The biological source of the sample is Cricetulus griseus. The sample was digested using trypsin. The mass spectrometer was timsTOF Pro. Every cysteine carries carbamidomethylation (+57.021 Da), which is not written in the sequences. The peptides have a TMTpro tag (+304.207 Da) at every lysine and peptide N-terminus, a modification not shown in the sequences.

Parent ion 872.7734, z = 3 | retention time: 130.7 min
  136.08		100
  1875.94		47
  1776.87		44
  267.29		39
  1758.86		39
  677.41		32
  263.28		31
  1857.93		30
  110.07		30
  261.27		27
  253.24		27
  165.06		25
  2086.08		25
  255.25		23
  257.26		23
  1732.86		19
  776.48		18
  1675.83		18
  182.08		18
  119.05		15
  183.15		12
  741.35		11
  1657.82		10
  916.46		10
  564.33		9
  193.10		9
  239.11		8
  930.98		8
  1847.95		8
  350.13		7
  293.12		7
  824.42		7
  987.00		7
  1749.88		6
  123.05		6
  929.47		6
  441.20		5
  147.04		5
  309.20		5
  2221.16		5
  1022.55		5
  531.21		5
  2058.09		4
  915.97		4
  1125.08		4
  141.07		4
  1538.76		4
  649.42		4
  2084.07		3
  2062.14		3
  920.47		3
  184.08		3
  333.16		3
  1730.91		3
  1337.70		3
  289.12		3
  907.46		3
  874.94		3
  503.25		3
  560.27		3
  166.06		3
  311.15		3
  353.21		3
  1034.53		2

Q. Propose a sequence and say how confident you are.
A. TTGIVMDSGDGVTHTVPIYEGY 0.90

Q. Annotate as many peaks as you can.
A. 110.07 imm(H), 136.08 imm(Y), 182.08 y_1, 350.13 y_3-H2O, 503.25 int(PIYE), 531.21 y_4, 560.27 int(PIYEG), 564.33 b_3, 649.42 a_4, 677.41 b_4, 741.35 y_6, 776.48 b_5, 929.47 b_16-H2O^2, 987.00 b_17^2, 1022.55 b_7, 1034.53 b_18-H2O^2, 1125.08 b_19^2, 1538.76 b_13, 1657.82 b_14-H2O, 1675.83 b_14, 1758.86 b_15-H2O, 1776.87 b_15, 1847.95 a_16, 1857.93 b_16-H2O, 1875.94 b_16, 2058.09 a_18, 2086.08 b_18

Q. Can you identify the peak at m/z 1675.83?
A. The signal at m/z 1675.83 corresponds to b_14, namely the first 14 residues (TTGIVMDSGDGVTH), charge 1+.

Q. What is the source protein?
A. Actin, cytoplasmic 1 (ACTB, P48975), residues 148 to 169 (shared; other genes: 7).

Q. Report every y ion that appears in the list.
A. y1, y4 and y6.